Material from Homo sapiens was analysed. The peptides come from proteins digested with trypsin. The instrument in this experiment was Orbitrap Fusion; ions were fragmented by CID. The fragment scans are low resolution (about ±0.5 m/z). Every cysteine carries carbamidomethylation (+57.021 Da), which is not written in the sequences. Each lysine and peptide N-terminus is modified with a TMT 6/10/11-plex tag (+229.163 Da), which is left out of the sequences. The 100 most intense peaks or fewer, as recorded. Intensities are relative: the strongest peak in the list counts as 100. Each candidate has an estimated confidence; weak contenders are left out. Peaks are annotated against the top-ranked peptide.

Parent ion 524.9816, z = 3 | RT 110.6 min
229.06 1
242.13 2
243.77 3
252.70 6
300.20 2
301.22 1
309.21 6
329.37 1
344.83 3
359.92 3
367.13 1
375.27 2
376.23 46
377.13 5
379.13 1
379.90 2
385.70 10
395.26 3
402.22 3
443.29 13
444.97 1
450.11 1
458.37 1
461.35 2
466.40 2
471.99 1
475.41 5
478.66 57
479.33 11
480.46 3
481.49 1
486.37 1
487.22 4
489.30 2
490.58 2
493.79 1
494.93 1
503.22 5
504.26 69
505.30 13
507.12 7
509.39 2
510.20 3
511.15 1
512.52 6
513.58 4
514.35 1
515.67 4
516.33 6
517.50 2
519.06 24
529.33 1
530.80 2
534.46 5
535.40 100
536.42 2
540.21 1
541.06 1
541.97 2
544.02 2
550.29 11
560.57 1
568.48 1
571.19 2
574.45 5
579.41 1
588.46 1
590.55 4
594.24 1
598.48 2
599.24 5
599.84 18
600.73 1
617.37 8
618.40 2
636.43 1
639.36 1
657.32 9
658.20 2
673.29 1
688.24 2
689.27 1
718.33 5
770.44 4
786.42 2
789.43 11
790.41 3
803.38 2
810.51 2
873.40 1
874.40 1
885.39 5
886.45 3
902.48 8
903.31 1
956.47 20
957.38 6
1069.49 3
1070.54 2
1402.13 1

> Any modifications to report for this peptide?
No modifications to list.

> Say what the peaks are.
b8^2+ = 535.40; y2 = 504.26; b7^2+ = 478.66; y1 = 376.23; precursor-H2O^3+ = 519.06; b7 = 956.47; y2 M+1 = 505.30; b6^2+ = 443.29; b5^2+ = 385.70; b4 = 657.32; y3 = 617.37; b7 M+1 = 957.38; a3 = 516.33; y2^2+ = 252.70; y3^2+ = 309.21; b6 = 885.39; y1 M+1 = 377.13; y2-NH3 = 487.22; b5 = 770.44; y5^2+ = 402.22; b6 M+1 = 886.45; b8 = 1069.49; y4^2+ = 344.83; y3 M+1 = 618.40; b4 M+1 = 658.20; b8 M+1 = 1070.54

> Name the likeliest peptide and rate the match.
GQEILDALQK, 99%